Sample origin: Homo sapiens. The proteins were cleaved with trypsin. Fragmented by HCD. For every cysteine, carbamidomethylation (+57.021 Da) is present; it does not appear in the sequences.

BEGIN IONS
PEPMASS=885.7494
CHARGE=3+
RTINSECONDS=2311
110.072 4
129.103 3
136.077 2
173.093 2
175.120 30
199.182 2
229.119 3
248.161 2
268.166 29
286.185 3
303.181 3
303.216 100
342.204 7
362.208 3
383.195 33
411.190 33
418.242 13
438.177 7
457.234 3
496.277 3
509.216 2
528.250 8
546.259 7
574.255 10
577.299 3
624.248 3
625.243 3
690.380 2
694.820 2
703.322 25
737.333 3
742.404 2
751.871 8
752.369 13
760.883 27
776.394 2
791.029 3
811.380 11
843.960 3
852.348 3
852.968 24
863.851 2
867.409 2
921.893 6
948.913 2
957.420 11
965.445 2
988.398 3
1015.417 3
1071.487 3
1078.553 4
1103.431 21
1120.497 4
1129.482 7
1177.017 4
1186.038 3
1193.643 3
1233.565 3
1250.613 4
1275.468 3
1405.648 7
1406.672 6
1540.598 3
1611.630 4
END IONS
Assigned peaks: 175.120 y1 +R, 303.216 y2 +K, 418.242 y3 +D, 811.380 y6 +FMD, 1405.648 y11, 703.322 y11²⁺, 921.893 y15²⁺, 957.420 y16²⁺ +A, 1071.487 y18²⁺ +LD, 173.093 b2 +AT, 742.404 b7, 1078.553 b10 +AHQ, 1250.613 b12 +GN[Deamidated], 1177.017 b21²⁺, 286.185 y2-NH3, 948.913 y16-NH3²⁺, 268.166 b3-H2O, 496.277 b5-H2O, 1233.565 b12-NH3, 229.119 internal-ID, 342.204 internal-IID, 438.177 internal-HQGN[Deamidated], 457.234 internal-IDLD, 110.072 imm(H)
Top candidate: ATIIDLDAHQGN[Deamidated]GHERDFMDDKR
P(correct): 0.90
Other contenders: n/a
Modified residues: deamidation on N12
Chemical formula: C110H171N35O40S
Protein match: Histone deacetylase 11 (HDAC11, Q96DB2)
Position in protein: 175-197
Taxon: Homo sapiens
Order not fixed by the main ion series: A1-T2, I3-D5, L6-D7, H9-Q10, G11-N12, G13-D17, F18-D20